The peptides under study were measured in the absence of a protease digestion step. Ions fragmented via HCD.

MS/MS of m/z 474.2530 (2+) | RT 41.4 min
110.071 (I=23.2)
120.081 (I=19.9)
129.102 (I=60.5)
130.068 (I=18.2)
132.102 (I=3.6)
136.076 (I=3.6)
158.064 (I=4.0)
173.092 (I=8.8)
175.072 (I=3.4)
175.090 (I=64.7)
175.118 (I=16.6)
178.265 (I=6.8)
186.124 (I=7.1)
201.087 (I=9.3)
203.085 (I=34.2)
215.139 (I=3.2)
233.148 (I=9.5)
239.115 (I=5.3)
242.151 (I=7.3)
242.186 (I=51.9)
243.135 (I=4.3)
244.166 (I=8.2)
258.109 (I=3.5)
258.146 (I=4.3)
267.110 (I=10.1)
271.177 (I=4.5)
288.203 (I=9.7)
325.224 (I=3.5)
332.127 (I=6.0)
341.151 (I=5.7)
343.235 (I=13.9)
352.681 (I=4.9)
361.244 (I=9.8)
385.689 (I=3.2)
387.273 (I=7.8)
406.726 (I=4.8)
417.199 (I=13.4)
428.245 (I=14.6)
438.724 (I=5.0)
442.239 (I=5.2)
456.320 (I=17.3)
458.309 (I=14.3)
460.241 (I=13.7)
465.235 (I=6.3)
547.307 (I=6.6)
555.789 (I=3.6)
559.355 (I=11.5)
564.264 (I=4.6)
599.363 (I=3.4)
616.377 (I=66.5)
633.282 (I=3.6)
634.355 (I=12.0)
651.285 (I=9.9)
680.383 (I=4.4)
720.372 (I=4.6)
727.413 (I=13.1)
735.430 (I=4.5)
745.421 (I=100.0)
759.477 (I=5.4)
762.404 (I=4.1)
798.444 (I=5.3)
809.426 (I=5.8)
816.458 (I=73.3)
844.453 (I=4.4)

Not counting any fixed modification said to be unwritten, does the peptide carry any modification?
No, none.

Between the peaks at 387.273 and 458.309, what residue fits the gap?
The gap equals 71.036 and corresponds to alanine (A), which has a residue mass of 71.037.

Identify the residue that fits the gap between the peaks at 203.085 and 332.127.
They sit 129.042 apart, and that matches glutamate (E) (residue mass 129.043).

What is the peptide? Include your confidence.
MAEGTAVLR - 99%

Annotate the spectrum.
internal TA 173.092 | a(2) 175.090 | y(1) 175.118 | internal AE 201.087 | b(2) 203.085 | internal AEG 258.109 | y(2)-NH3 271.177 | y(2) 288.203 | b(3) 332.127 | y(3) 387.273 | y(4) 458.309 | y(5) 559.355 | y(6) 616.377 | y(7)-H2O 727.413 | y(7) 745.421 | y(8)-H2O 798.444 | y(8) 816.458

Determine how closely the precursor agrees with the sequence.
m/z (calc) = 474.2526; error = +0.9 ppm.

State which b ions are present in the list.
b2 and b3.